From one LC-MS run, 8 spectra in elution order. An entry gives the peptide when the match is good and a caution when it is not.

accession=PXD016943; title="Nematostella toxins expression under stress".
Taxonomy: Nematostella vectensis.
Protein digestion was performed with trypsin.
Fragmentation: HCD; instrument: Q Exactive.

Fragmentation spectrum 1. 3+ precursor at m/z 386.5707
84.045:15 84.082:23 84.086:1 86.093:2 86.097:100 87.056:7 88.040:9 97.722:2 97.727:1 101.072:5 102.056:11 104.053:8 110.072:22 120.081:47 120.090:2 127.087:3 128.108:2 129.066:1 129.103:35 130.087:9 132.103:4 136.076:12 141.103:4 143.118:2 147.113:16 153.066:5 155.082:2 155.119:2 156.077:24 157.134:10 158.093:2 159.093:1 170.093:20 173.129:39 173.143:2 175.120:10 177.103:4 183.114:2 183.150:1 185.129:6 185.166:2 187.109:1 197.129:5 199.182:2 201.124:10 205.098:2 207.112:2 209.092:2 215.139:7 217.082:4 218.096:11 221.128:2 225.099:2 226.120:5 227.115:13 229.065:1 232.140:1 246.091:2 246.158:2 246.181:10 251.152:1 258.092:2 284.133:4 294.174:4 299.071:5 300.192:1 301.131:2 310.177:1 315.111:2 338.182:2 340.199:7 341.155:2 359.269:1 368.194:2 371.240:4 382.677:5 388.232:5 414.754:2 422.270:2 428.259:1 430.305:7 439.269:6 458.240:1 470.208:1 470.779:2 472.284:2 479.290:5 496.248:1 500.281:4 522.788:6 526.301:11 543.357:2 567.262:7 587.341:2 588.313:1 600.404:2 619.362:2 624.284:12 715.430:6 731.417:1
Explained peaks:
m/z 147.11: y1
m/z 246.18: y2
m/z 359.27: y3
m/z 430.31: y4
m/z 600.40: y6
m/z 715.43: y7
m/z 422.27: y8++
m/z 479.29: y9++
m/z 201.12: b2
m/z 129.10: y1-H2O
m/z 130.09: y1-NH3
m/z 470.78: y9-NH3++
m/z 183.11: b2-H2O
m/z 173.13: a2
m/z 84.08: immonium K-NH3
m/z 86.10: immonium L/I
m/z 87.06: immonium N
m/z 88.04: immonium D
Possible sequences:
1) TVNKDGIAIVK [0.98]

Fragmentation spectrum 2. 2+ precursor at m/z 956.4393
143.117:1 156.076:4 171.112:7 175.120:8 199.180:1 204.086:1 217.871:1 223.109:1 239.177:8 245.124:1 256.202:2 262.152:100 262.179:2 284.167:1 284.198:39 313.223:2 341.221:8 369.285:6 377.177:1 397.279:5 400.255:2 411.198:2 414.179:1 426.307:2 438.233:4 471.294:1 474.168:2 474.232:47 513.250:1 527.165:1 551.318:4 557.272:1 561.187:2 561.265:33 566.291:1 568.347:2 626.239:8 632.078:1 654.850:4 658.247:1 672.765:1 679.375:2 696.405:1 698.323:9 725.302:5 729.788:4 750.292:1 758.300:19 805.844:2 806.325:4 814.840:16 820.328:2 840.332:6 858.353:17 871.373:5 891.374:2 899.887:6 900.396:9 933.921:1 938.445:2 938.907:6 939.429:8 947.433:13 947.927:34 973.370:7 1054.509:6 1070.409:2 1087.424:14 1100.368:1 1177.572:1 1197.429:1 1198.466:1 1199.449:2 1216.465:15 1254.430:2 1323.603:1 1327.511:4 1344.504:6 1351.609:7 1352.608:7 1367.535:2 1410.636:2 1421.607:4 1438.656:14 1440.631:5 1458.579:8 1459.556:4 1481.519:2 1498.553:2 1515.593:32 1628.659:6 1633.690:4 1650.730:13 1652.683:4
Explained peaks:
m/z 175.12: y1
m/z 262.15: y2
m/z 377.18: y3
m/z 474.23: y4
m/z 561.27: y5
m/z 698.32: y6
m/z 858.35: y7
m/z 973.37: y8
m/z 1087.42: y9
m/z 1216.47: y10
m/z 672.77: y11++
m/z 1458.58: y12
m/z 729.79: y12++
m/z 1515.59: y13
m/z 758.30: y13++
m/z 1628.66: y14
m/z 814.84: y14++
m/z 871.37: y15++
m/z 899.89: y16++
m/z 171.11: b2
m/z 284.20: b3
m/z 397.28: b4
m/z 568.35: b6
m/z 696.41: b7
m/z 1054.51: b10
m/z 1351.61: b12
m/z 1438.66: b13
m/z 1650.73: b15
m/z 245.12: y2-NH3
m/z 840.33: y7-H2O
m/z 1070.41: y9-NH3
m/z 1198.47: y10-H2O
m/z 1199.45: y10-NH3
m/z 1327.51: y11-NH3
m/z 1498.55: y13-NH3
m/z 805.84: y14-H2O++
m/z 806.33: y14-NH3++
m/z 891.37: y16-NH3++
m/z 551.32: b6-NH3
m/z 679.38: b7-NH3
m/z 1421.61: b13-NH3
m/z 1633.69: b15-NH3
m/z 143.12: a2
m/z 256.20: a3
m/z 369.29: a4
m/z 1410.64: a13
m/z 947.43: prec-H2O++
m/z 947.93: prec-NH3++
m/z 341.22: GIIG internal
m/z 527.17: NDC[+57.0215]H internal
m/z 1352.61: b12 M+1
Possible sequences:
1) IGIIGNQENDC[+57.0215]HSPDSR [0.75]

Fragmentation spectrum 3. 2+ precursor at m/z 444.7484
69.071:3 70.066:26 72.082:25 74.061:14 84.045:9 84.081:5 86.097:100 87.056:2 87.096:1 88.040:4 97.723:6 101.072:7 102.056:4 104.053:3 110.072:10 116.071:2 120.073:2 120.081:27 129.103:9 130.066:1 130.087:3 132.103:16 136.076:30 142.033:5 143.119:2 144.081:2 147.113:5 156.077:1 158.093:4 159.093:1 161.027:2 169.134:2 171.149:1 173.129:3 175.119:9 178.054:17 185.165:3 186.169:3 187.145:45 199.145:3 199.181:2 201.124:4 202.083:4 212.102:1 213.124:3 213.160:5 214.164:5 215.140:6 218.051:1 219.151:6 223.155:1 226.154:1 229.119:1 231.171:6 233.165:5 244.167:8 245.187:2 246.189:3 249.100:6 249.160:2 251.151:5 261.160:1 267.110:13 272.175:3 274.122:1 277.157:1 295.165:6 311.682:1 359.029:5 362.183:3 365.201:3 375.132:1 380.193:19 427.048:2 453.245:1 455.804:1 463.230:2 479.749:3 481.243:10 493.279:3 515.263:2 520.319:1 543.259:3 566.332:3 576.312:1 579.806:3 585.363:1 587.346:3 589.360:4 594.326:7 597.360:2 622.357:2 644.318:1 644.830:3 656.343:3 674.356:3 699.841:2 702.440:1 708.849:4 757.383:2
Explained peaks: no ion series assigned
Possible sequences: no reliable match

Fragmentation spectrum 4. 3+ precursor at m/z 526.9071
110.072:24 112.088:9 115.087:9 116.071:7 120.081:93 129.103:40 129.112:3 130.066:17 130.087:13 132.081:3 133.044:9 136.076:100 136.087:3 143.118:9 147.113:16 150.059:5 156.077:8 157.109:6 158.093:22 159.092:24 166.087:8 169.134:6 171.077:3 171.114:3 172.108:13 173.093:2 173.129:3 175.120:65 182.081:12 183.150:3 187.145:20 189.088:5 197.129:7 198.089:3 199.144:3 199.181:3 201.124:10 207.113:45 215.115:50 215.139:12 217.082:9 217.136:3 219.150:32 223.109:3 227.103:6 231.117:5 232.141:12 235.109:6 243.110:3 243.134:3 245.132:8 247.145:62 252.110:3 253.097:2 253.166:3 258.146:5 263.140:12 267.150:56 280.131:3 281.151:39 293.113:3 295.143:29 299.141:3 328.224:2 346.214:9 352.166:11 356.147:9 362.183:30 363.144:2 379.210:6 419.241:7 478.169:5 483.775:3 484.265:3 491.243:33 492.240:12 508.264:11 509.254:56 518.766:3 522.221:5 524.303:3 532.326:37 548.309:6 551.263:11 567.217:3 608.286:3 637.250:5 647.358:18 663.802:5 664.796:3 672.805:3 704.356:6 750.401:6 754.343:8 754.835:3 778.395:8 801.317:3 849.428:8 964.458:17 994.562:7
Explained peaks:
m/z 166.09: y1
m/z 263.14: y2
m/z 419.24: y3
m/z 532.33: y4
m/z 647.36: y5
m/z 778.40: y6
m/z 849.43: y7
m/z 964.46: y8
m/z 551.26: y9++
m/z 608.29: y10++
m/z 672.81: y11++
m/z 754.34: y12++
m/z 235.11: b2
m/z 801.32: b7
m/z 663.80: y11-H2O++
m/z 207.11: a2
m/z 110.07: immonium H
m/z 112.09: immonium R-NH3
m/z 120.08: immonium F
m/z 129.11: immonium R
m/z 136.08: immonium Y
Possible sequences:
1) AYENHDAMDIRPF [0.99]

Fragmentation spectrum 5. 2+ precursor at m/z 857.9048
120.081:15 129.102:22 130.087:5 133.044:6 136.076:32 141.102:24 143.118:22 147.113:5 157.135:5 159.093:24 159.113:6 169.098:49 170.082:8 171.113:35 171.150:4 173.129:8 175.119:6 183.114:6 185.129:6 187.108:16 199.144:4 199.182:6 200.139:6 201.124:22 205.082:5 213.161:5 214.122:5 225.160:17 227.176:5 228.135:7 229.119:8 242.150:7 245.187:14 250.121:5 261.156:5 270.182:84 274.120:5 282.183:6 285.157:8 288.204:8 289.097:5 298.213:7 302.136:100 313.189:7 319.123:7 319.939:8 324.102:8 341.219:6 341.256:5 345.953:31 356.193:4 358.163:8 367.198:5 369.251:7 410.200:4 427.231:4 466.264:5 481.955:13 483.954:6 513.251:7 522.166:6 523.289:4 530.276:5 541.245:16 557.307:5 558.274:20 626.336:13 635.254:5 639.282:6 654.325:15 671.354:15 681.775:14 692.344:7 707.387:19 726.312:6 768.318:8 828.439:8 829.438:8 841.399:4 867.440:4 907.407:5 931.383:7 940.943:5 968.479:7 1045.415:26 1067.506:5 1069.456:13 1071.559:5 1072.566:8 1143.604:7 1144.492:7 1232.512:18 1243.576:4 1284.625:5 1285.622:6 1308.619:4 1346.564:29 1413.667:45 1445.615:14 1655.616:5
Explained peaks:
m/z 205.08: y2
m/z 302.14: y3
m/z 639.28: y6
m/z 726.31: y7
m/z 1069.46: y10
m/z 1232.51: y11
m/z 1346.56: y12
m/z 1445.62: y13
m/z 171.11: b2
m/z 270.18: b3
m/z 369.25: b4
m/z 1284.63: b12
m/z 1413.67: b13
m/z 466.26: b5-NH3
m/z 143.12: a2
m/z 341.26: a4
m/z 313.19: VVN internal
m/z 136.08: immonium Y
m/z 1285.62: b12 M+1
Possible sequences:
1) GLVVNYDEVSHAEPAD [0.99]

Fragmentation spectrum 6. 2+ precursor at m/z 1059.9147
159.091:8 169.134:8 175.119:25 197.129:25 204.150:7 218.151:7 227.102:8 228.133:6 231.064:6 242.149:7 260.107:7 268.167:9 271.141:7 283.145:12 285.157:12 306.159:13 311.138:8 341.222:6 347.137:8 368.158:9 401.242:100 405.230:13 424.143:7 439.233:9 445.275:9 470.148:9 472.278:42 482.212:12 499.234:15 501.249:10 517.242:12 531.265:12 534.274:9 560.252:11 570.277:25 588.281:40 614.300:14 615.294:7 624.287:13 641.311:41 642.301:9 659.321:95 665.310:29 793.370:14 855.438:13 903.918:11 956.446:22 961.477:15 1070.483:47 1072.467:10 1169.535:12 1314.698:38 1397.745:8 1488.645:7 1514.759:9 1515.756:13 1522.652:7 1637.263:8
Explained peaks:
m/z 175.12: y1
m/z 306.16: y2
m/z 405.23: y3
m/z 534.27: y4
m/z 665.31: y5
m/z 793.37: y6
m/z 956.45: y7
m/z 1070.48: y8
m/z 1169.54: y9
m/z 517.24: y4-NH3
m/z 470.15: b5-H2O
Possible sequences:
1) AGDDEDDDDVNYQMEVMR isolated at M+2 [0.99]

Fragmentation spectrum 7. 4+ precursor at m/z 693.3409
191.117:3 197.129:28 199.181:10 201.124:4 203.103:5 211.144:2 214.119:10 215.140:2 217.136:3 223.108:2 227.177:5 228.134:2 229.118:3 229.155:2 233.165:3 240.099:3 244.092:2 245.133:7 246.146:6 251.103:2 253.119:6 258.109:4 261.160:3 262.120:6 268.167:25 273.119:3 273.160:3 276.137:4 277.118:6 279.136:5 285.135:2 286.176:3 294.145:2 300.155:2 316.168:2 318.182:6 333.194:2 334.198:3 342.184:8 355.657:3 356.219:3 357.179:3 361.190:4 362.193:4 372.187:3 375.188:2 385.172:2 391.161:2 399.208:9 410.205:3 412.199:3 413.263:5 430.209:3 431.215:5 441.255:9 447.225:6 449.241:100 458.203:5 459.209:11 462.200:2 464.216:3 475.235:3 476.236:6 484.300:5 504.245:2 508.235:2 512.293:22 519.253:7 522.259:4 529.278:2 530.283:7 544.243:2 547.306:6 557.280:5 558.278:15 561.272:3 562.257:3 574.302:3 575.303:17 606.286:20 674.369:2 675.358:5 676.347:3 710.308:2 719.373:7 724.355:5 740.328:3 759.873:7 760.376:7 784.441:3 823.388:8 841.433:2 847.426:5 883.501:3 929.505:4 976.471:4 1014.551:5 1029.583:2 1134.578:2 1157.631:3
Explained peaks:
m/z 519.25: y5
m/z 606.29: y6
m/z 719.37: y7
m/z 847.43: y8
m/z 976.47: y9
m/z 285.14: b2
m/z 710.31: b7
m/z 355.66: b7++
m/z 823.39: b8
m/z 412.20: b8++
m/z 1134.58: b11
m/z 724.36: b14++
m/z 759.87: b15++
m/z 223.11: y4-NH3++
m/z 760.38: b15++ M+1
Possible sequences:
1) HFGGSSHIPITPSEAFQEQISGASER isolated at M+1 [0.90]

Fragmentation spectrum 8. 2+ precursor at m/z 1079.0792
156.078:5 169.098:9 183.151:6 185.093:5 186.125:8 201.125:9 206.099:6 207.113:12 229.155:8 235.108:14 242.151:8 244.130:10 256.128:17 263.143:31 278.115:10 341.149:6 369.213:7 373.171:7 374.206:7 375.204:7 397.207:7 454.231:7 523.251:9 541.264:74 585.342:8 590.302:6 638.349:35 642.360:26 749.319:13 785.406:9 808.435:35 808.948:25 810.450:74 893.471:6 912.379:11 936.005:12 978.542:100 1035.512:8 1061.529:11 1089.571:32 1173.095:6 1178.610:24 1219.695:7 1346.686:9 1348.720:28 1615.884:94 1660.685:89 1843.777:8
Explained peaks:
m/z 375.20: y3
m/z 585.34: y5
m/z 642.36: y6
m/z 810.45: y8
m/z 978.54: y10
m/z 1219.70: y12
m/z 1348.72: y13
m/z 1615.88: y16
m/z 936.01: y19++
m/z 454.23: b5
m/z 541.26: b6
m/z 808.44: b9
m/z 1178.61: b12
m/z 1346.69: b14
m/z 244.13: y2-NH3
m/z 1089.57: y11-NH3
m/z 523.25: b6-H2O
m/z 169.10: PA internal
m/z 185.09: SP internal
m/z 242.15: LQ internal
m/z 256.13: PAS internal
m/z 341.15: GDPA internal
m/z 397.21: PGIE internal
m/z 638.35: PGIELQ internal
Possible sequences:
1) LGDPASPGIELQPAPAGPINNK isolated at M+1 [0.90]